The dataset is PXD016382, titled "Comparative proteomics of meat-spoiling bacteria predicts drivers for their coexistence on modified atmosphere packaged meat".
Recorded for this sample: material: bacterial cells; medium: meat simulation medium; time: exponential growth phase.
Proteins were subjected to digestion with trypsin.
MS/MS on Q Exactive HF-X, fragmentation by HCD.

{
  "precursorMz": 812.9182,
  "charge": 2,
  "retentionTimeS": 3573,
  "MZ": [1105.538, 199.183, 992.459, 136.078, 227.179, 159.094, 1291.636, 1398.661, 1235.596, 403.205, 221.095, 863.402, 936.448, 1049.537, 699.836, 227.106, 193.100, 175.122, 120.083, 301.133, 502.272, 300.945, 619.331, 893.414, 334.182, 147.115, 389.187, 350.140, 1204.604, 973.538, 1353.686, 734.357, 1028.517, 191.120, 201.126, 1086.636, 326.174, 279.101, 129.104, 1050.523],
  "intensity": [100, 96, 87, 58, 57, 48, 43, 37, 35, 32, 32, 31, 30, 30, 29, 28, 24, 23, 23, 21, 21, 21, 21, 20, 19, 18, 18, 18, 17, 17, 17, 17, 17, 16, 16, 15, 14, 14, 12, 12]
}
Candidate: IIYN[+0.9840]AIDEIETAMK (70%)
Measured neutral mass: 1623.822 Da
Ions assigned: 147.12: y1+; 936.45: y8+; 1049.54: y9+; 1235.60: y11+; 1398.66: y12+; 699.84: y12++; 227.18: b2+; 129.10: y1-H2O+; 199.18: a2+; 350.14: YN[+0.9840]A internal; 136.08: imm Y